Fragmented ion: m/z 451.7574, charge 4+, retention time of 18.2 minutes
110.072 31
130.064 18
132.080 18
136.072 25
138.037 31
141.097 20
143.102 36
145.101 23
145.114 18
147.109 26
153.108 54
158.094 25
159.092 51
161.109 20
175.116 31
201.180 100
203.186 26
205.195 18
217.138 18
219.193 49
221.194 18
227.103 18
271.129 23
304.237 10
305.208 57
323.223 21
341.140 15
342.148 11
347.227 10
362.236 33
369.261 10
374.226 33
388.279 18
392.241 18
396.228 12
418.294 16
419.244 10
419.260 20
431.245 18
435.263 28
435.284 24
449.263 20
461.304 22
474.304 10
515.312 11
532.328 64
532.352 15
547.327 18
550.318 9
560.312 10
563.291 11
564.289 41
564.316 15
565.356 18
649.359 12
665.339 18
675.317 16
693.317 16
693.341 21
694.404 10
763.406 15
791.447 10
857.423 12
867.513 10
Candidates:
1. [iTRAQ8plex]-GSDEFK[iTRAQ8plex]PFIR, probability 99%
Modifications: an iTRAQ 8-plex tag on the N-terminus and an iTRAQ 8-plex tag on K6 | Calculated mass: 1803.0140 Da | Precursor error: -7.5 ppm | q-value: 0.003 | Species: Arachis hypogaea | Precursor neutral mass: 1803.000 Da
Ions assigned:
| m/z | ion |
|---|---|
| 175.12 | y1 +R |
| 435.26 | y3 +FI |
| 532.33 | y4 +P |
| 362.24 | b1 +[iTRAQ8plex]-G |
| 449.26 | b2 +S |
| 564.29 | b3 +D |
| 693.34 | b4 +E |
| 158.09 | y1-NH3 |
| 474.30 | y5-NH3^2 |
| 431.25 | b2-H2O |
| 675.32 | b4-H2O |
| 665.34 | a4 |
| 305.21 | tag ion |

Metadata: The sample analysed here came from Arachis hypogaea. Conditions of this sample: run type: fraction series; material: shell; extract: high-pH reversed-phase peptide fraction; itraq channels: mixed treatment conditions. Proteins were cut into peptides with trypsin. Instrument used: TripleTOF 5600.